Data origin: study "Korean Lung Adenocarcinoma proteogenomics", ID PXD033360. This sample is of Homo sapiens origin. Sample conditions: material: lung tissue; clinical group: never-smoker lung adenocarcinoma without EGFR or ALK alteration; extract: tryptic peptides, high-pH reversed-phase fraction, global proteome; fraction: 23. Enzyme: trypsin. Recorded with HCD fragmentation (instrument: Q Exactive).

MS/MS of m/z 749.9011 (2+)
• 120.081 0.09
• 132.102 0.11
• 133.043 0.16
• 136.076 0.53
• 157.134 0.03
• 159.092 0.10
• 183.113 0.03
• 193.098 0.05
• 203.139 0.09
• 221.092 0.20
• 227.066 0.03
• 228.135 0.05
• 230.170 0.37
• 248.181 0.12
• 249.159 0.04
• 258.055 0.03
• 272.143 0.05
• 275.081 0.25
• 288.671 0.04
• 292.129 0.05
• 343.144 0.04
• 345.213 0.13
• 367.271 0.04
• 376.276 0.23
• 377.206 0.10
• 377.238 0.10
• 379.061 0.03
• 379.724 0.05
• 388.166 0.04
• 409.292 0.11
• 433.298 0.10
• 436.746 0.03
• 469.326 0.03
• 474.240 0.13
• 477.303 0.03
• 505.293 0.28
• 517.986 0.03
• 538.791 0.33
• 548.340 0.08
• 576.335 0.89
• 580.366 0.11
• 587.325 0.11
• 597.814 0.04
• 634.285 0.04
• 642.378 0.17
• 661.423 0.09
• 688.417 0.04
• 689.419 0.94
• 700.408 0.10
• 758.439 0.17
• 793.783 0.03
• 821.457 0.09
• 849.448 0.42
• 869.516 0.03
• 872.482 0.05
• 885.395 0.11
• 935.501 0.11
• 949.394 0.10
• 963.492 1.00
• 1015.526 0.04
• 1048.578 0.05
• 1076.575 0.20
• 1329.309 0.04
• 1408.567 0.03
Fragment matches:
963.492 → b6
689.419 → b4
576.335 → b3
136.076 → Y immonium
849.448 → b5
230.170 → cleaved tag
505.293 → b2
275.081 → internal C(+57.02)N
1076.575 → b7
221.092 → internal YG
133.043 → C(cam) immonium
132.102 → y1
935.501 → a6
377.238 → b1
120.081 → F immonium
661.423 → a4
203.139 → y2
821.457 → a5
548.340 → a3
228.135 → internal NL
1048.578 → a7
292.129 → internal YGA
193.098 → internal YG-CO
388.166 → internal LC(+57.02)N
477.303 → a2
Sequences that fit:
* (+229.16)-FQALC(+57.02)NLYGAI	almost certain, 99%
Modified residues: a TMT 6/10/11-plex tag on the N-terminus and carbamidomethylation on C5
Bond coverage: 9 of 10
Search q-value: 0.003
Termini: one end was not made by the enzyme
Residues whose order the peaks leave open: Y8-G9